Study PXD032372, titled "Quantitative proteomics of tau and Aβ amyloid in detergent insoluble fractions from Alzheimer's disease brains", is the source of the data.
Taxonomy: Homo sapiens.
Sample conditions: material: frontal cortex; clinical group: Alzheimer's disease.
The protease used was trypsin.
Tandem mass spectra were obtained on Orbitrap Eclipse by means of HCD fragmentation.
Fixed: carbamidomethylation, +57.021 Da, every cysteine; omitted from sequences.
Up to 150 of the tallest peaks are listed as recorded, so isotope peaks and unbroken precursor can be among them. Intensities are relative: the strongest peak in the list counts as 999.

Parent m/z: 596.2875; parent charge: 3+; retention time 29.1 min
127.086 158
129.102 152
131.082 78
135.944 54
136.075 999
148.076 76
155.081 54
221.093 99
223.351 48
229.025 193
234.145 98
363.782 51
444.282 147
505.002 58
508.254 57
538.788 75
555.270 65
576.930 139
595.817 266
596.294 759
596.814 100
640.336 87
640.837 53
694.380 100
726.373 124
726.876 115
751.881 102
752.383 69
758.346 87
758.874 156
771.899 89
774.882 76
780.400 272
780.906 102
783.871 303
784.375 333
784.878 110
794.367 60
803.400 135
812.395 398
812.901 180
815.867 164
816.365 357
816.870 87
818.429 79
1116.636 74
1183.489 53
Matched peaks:
129.10  y(1)-H2O
136.08  imm Y
221.09  b(2)
234.15  y(2)
444.28  y(4)
694.38  y(13)-CH4SO++
726.37  y(13)++
726.88  y(13)++ iso1
774.88  y(14)-H2O++
780.40  y(15)-CH4SO++
780.91  y(15)-CH4SO++ iso1
803.40  y(15)-H2O++
812.40  y(15)++
812.90  y(15)++ iso1
1116.64  y(10)
Possible peptides:
#1 YGDSM[Oxidation]TEADKTKPLSK	very likely
Modified residues: oxidation on M5
Elemental formula: C75H123N19O29S
Monoisotopic mass: 1785.8455 Da
Share of listed intensity explained: 41%
Bond coverage: 6 of 15
Protein match: Protein piccolo (PCLO, Q9Y6V0)
Position in protein: 3497-3512
Protein's organism: Homo sapiens
Observed mass: 1785.841 Da